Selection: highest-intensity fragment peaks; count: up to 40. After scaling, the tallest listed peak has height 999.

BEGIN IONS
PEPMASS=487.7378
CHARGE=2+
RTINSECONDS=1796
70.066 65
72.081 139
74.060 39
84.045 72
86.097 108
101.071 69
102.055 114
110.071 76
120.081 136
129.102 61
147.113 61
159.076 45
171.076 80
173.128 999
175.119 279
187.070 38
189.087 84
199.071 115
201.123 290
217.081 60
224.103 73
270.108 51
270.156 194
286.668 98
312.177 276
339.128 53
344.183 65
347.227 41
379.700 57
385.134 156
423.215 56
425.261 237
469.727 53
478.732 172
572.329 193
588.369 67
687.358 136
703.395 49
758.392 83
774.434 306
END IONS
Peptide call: ESADFLHR
Confidence: 99%
Runners-up: none close
PTMs: none | Mass error: -0.7 ppm | Share of listed intensity explained: 51% | Organism: Bos taurus | Observed mass: 973.461 Da | Residues the ladder does not order: none
Labelled peaks:
- 175.119: y1
- 312.177: y2
- 425.261: y3
- 572.329: y4
- 286.668: y4 2+
- 687.358: y5
- 344.183: y5 2+
- 758.392: y6
- 379.700: y6 2+
- 423.215: y7 2+
- 217.081: b2
- 199.071: b2-H2O
- 270.108: b3-H2O
- 385.134: b4-H2O
- 102.055: a1
- 189.087: a2
- 478.732: p-H2O 2+
- 159.076: int. SA
- 187.070: int. AD
- 84.045: imm E-H2O
- 86.097: imm L/I
- 110.071: imm H
- 120.081: imm F
Looks chimeric with: TVADLQTVK (2+, m/z 487.78): y1 147.113, b2 201.123, y3 347.227, y5 588.369, y6 703.395, y7 774.434

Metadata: The sample analysed here came from Bos taurus. Sample conditions: strain: German Holstein; material: kidney cortex and medulla; medium: total mixed ration, 15% crude protein. Protease used: trypsin. Analysis was carried out on Q Exactive HF.